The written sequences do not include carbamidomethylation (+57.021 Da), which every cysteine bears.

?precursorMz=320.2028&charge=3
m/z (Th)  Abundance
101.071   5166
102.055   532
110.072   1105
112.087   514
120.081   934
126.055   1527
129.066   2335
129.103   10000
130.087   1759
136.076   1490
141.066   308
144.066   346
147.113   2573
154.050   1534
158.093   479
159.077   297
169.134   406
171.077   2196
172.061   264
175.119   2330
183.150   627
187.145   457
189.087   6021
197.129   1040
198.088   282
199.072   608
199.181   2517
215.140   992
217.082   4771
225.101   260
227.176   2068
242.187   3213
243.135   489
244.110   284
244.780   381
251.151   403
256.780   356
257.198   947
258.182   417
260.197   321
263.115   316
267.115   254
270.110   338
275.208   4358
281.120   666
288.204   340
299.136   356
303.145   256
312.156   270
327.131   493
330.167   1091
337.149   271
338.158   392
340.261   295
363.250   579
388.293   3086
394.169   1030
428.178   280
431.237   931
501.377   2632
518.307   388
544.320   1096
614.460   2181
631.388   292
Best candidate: GASEILLKK (50%); or GASEIILKK (50%)
Peak annotations (best match):
m/z 101.071: a2
m/z 102.055: imm. E
m/z 129.066: b2
m/z 129.103: y1-H2O
m/z 130.087: y1-NH3
m/z 147.113: y1
m/z 198.088: b3-H2O
m/z 257.198: y2-H2O
m/z 258.182: y2-NH3
m/z 275.208: y2
m/z 312.156: int. SEI-H2O
m/z 327.131: b4-H2O
m/z 330.167: int. SEI
m/z 340.261: int. ILL
m/z 363.250: y6-H2O 2+
m/z 388.293: y3
m/z 501.377: y4
m/z 614.460: y5

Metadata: Sample: Homo sapiens. Sample conditions: strain: HEK-293T; material: cells; genotype: Flag-CDK4 overexpression; treatment: anti-Flag immunoprecipitation; time: 48 h after transfection; extract: Flag M2-agarose pull-down, SDS-PAGE. Enzyme used for proteolysis: trypsin. Fragment spectra were generated by HCD and measured on Orbitrap Fusion Lumos.